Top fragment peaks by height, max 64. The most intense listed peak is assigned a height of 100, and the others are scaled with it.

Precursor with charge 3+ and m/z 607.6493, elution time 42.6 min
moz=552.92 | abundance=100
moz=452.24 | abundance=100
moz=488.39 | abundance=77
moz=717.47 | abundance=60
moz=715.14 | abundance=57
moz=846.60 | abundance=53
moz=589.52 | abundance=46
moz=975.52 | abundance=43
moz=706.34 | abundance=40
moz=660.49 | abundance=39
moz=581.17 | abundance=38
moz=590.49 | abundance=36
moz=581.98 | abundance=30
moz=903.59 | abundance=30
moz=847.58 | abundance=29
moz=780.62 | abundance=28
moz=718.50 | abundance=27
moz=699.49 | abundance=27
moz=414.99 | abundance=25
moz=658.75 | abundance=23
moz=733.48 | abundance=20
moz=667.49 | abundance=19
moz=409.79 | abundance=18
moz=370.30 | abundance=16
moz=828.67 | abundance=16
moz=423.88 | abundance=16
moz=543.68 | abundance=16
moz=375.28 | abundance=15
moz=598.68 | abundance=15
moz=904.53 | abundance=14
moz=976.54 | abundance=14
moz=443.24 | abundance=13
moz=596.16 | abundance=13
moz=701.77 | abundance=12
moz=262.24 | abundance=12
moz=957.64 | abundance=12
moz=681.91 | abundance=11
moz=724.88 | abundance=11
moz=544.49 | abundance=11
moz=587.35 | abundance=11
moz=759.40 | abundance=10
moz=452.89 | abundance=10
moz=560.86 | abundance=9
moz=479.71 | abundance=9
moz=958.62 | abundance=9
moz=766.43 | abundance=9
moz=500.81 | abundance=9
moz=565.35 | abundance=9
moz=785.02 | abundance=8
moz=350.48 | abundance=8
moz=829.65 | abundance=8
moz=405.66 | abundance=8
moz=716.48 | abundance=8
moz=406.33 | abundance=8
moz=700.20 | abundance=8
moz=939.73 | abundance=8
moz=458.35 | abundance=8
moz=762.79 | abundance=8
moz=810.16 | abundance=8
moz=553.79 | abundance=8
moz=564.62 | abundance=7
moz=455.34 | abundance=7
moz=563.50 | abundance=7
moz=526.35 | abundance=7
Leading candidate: KLQEM(ox)SLEEGATLLDK
Confidence: confident
Mods: oxidation on M5; Theoretical neutral mass: 1819.9237 Da; Precursor error: +1.3 ppm; Bond coverage: 8 of 15; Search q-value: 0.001; Taxon: Drosophila melanogaster; Observed mass: 1819.926 Da
Marked peaks: {"y2": 262.24, "b3": 370.30, "y3": 375.28, "y8^2 or b7^2": 423.88, "b9^2": 552.92, "b10^2": 581.17, "y5": 589.52, "y6": 660.49, "b12^2": 667.49, "y7-H2O": 699.49, "b13-H2O^2": 715.14, "y7": 717.47, "y7 isotope": 718.50, "b6": 733.48, "b14^2": 780.62, "y8 or b7": 846.60, "b8 or y9": 975.52}

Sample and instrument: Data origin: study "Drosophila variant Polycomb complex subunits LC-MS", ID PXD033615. Species sampled: Drosophila melanogaster. Experimental condition: material: embryo nuclear extract; time: 12 to 24 h embryos; treatment: bait Jarid2; genotype: BioTAP-tagged transgenic line; method: BioTAP-XL affinity purification. Protein digestion was performed with trypsin. Fragmented using CID. The fragment scans are low resolution (about ±0.5 m/z).